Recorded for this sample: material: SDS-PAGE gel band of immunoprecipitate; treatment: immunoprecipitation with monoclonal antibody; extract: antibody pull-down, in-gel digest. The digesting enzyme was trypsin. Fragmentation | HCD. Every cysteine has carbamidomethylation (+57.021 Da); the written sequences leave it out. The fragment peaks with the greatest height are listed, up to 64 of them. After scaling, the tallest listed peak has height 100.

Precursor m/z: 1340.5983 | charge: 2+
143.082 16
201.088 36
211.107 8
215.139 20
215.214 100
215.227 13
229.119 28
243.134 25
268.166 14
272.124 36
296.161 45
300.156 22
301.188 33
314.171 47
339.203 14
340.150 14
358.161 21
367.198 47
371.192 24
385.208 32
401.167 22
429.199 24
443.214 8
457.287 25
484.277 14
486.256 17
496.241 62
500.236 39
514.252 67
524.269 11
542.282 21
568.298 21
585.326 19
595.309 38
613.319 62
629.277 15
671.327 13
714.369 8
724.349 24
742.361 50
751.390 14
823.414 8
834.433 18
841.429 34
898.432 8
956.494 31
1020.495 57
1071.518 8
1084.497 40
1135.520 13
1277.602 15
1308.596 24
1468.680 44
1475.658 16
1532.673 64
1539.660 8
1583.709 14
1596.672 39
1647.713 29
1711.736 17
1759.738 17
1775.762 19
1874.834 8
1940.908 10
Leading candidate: ELAAEVEVQDGPNEDGEM(ox)FM(ox)RPGK
Estimated confidence: 0.99
Molecular formula: C111H174N30O43S2
Theoretical neutral mass: 2679.1792 Da
Error: +1.0 ppm
Intensity explained: 68%
Backbone bonds with an ion: 12 of 23
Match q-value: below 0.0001
Neutral mass: 2679.182 Da
Stretches of unproven order: E1-L2, Q9-G11, P12-E17, F19-M20, P22-K24
Matched peaks: 301.188 (y3), 457.287 (y4), 751.390 (y6), 898.432 (y7), 1539.660 (y13), 243.134 (b2), 314.171 (b3), 385.208 (b4), 514.252 (b5), 613.319 (b6), 742.361 (b7), 841.429 (b8), 834.433 (y7-CH4SO), 1020.495 (y9-CH4SO), 1135.520 (y10-CH4SO), 1475.658 (y13-CH4SO), 1532.673 (y14-CH4SO), 1647.713 (y15-CH4SO), 1775.762 (y16-CH4SO), 1874.834 (y17-CH4SO), 296.161 (b3-H2O), 367.198 (b4-H2O), 496.241 (b5-H2O), 595.309 (b6-H2O), 724.349 (b7-H2O), 823.414 (b8-H2O), 215.139 (a2), 486.256 (a5), 585.326 (a6), 714.369 (a7), 1308.596 (p-CH4SO^2+), 143.082 (internal AA), 201.088 (internal AE), 211.107 (internal EV-H2O), 229.119 (internal EV), 272.124 (internal AAE), 300.156 (internal AEV), 340.150 (internal EVE-H2O), 358.161 (internal EVE), 371.192 (internal AAEV), 429.199 (internal AEVE)